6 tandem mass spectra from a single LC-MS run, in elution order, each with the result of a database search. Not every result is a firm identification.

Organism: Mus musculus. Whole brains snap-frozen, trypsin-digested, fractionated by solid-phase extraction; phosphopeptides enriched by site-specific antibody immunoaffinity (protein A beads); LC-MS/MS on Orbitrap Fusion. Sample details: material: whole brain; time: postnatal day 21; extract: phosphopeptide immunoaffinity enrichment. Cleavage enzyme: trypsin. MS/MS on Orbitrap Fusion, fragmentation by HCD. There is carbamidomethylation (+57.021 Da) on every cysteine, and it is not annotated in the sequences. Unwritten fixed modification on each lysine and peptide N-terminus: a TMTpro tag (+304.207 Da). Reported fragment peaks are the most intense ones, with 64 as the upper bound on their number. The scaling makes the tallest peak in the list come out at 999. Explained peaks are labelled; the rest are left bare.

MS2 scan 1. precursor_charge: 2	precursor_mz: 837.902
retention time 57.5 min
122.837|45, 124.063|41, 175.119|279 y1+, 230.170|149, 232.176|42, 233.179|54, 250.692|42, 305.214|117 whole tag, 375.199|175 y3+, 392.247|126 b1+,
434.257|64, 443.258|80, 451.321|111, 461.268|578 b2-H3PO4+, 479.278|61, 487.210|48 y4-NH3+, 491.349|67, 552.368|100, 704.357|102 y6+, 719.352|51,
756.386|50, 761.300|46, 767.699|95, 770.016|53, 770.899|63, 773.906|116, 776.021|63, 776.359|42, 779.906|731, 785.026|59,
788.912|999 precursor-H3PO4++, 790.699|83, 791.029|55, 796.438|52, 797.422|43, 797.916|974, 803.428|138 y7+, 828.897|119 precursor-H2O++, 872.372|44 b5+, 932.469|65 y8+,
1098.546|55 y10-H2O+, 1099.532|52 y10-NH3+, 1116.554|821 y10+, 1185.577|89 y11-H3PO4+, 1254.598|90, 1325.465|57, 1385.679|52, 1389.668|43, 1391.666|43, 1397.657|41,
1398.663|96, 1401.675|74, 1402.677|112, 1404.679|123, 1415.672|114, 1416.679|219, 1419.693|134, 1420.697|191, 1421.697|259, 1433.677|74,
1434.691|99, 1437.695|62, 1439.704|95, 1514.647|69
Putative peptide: SS[Phospho]PSEVSLEAER (very strong)
Calculated monoisotopic mass: 1673.7834 Da
Intensity explained: 41%
Source protein: Osmosensitive cation channel TMEM63C (Tmem63c, Q8CBX0)

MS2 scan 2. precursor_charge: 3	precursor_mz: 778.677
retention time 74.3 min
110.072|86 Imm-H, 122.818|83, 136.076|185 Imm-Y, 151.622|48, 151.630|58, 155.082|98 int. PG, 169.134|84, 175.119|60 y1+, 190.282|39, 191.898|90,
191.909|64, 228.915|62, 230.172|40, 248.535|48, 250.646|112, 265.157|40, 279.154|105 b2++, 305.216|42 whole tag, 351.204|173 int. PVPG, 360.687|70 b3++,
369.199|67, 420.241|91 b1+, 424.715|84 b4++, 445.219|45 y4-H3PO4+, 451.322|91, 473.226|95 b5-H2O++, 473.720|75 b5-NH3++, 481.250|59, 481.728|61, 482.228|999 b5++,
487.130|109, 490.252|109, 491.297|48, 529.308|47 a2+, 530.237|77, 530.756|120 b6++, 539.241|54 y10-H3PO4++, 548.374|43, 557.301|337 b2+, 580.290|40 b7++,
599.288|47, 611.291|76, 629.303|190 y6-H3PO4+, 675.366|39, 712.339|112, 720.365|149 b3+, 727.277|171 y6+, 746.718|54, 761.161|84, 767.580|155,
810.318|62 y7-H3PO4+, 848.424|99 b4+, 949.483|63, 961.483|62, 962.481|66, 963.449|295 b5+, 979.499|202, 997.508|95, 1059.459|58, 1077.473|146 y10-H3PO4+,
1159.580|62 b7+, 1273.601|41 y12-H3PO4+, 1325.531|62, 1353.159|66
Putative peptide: DHYQDPVPGIT[Phospho]PSS[Phospho]SNR (weak); or DHYQDPVPGIT[Phospho]PSSS[Phospho]NR (weak); or DHYQDPVPGIT[Phospho]PS[Phospho]SSNR (very weak)

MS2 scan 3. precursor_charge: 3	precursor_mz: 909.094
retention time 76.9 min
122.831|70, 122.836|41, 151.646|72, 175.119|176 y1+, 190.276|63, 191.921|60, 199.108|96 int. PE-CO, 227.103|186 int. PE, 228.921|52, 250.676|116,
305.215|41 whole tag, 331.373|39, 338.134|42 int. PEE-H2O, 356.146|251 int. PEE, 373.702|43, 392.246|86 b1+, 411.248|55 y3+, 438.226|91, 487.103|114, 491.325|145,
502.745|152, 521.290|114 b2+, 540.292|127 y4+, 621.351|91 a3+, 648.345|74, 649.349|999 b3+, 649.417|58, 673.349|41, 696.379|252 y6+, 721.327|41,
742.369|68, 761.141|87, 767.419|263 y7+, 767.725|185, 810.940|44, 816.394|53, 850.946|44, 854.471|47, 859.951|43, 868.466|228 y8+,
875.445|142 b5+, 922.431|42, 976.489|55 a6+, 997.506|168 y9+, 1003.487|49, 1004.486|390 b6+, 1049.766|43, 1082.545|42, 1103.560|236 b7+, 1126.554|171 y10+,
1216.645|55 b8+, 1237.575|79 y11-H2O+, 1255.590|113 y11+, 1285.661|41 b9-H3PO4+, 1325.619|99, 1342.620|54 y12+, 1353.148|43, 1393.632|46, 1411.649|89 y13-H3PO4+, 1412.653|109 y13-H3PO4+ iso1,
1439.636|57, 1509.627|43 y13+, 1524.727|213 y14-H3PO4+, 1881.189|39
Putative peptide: SEQPEEVLS[Phospho]SEEETAGVEHVR (strong); or SEQPEEVLSS[Phospho]EEETAGVEHVR (very weak)
Calculated monoisotopic mass: 2724.2452 Da
Intensity explained: 68%
Source protein: Receptor-type tyrosine-protein phosphatase N2 (Ptprn2, P80560)

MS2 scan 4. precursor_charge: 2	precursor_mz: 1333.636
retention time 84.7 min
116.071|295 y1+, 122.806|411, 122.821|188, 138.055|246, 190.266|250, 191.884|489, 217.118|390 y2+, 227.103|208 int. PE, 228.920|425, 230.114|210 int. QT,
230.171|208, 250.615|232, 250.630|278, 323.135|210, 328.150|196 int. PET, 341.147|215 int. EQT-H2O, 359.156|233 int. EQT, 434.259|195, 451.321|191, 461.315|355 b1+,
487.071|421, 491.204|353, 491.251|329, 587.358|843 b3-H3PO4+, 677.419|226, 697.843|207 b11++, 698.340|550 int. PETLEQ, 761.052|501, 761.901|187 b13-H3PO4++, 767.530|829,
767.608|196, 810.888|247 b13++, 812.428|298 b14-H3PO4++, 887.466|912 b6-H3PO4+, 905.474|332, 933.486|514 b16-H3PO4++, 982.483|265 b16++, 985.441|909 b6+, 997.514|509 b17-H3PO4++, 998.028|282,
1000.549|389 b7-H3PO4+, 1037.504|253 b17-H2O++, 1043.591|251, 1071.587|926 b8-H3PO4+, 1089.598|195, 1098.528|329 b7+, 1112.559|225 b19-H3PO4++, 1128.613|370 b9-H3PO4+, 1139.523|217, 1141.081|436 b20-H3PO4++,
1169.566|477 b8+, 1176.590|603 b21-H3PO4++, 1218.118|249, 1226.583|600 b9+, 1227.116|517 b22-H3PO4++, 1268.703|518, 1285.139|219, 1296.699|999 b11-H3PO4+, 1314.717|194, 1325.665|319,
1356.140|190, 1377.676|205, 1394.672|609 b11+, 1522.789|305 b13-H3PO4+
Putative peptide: RGS[Phospho]GQDLAGPAPETLEQTEGATP (very strong)
Calculated monoisotopic mass: 2665.2557 Da
Intensity explained: 61%
Source protein: 3',5'-cyclic-AMP phosphodiesterase 7B (Pde7b, Q9QXQ1)

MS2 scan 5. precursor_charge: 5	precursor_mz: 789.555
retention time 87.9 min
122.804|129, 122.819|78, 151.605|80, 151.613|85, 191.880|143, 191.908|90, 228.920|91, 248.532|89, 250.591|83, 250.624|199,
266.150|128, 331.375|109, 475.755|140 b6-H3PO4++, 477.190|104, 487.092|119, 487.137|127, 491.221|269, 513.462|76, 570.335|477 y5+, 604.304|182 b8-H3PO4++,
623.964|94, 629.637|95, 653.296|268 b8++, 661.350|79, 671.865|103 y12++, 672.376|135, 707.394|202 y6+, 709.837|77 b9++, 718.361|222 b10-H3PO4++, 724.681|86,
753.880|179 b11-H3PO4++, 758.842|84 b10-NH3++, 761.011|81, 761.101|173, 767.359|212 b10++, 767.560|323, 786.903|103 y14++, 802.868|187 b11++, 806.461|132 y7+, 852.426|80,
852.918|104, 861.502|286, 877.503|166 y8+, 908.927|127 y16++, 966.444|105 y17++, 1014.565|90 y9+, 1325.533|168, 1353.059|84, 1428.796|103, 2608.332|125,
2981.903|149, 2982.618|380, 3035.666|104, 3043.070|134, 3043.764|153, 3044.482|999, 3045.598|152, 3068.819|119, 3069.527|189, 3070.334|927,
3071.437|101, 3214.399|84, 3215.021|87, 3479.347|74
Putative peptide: RGTFS[Phospho]DQELDAQS[Phospho]LDDEDDSLQHAVHPALNR (moderate); or RGT[Phospho]FSDQELDAQS[Phospho]LDDEDDSLQHAVHPALNR (very weak)
Source protein: SLAIN motif-containing protein 2 (Slain2, Q8CI08)

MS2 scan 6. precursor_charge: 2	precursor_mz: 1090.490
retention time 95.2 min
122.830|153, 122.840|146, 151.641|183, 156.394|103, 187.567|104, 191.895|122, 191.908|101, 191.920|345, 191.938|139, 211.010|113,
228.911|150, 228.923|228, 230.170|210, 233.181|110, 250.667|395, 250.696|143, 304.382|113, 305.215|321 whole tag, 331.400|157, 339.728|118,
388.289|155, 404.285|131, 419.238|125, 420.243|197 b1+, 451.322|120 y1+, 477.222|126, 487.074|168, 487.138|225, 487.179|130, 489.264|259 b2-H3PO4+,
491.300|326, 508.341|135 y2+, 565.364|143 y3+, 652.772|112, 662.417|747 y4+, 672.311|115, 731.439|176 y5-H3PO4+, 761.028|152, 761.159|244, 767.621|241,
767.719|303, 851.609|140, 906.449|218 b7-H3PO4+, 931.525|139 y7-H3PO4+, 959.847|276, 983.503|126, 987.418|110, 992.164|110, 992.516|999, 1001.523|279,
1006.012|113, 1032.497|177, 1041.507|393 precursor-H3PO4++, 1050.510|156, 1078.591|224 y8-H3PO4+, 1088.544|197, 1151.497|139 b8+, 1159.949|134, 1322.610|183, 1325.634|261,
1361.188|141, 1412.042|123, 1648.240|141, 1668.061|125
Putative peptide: DS[Phospho]GSSSVFAES[Phospho]PGGK (weak); or DSGSS[Phospho]SVFAES[Phospho]PGGK (very weak); or DSGS[Phospho]SSVFAES[Phospho]PGGK (very weak); or DSGSSS[Phospho]VFAES[Phospho]PGGK (very weak)
Source protein: SRC kinase signaling inhibitor 1 (Srcin1, Q9QWI6)